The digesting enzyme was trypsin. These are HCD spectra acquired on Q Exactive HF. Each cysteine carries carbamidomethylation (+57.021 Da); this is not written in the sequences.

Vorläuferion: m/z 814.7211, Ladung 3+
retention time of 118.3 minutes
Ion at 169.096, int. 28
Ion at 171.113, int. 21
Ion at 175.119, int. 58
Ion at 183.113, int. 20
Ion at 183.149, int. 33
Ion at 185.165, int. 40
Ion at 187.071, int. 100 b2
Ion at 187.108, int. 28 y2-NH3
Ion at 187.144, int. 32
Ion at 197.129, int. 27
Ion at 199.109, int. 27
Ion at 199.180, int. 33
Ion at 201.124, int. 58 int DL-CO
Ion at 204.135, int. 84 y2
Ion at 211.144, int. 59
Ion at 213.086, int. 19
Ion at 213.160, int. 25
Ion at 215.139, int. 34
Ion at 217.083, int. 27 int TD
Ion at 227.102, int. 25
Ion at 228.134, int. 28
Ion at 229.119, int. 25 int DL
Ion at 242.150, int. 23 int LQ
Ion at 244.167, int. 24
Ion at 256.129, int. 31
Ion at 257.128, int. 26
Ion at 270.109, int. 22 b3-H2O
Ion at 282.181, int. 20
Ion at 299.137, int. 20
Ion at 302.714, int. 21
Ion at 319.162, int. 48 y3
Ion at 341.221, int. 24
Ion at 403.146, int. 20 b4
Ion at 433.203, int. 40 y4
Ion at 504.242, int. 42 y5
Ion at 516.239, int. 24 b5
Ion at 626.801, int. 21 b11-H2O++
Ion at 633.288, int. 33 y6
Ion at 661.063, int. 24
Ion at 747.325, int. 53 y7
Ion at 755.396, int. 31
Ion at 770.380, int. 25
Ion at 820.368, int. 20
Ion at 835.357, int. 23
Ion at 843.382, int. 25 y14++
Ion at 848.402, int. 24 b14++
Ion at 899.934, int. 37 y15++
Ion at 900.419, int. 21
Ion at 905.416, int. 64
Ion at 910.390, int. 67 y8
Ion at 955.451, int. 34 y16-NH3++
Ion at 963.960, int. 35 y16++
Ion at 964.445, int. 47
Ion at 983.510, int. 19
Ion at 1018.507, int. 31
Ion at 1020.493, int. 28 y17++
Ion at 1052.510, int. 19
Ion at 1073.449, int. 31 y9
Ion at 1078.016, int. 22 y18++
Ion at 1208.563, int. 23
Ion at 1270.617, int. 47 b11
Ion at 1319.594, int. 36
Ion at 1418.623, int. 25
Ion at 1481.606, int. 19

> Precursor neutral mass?
A neutral mass of 2441.141 Da follows from (m/z − 1.00728) × 3.

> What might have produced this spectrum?
GETDLQLERIDVYYNEANN[+0.9840]GK [high]

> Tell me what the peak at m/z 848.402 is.
The peak at m/z 848.402 is assigned to b14++, which represents the first 14 residues (GETDLQLERIDVYY), charge 2+.

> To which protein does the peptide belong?
Tubulin beta-2 chain (tbb-2, P52275, Caenorhabditis elegans), residues 38 to 58.

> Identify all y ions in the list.
y2, y3, y4, y5, y6, y7, y8, y9, y14, y15, y16, y17 and y18.

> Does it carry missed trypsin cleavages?
1, located after R9.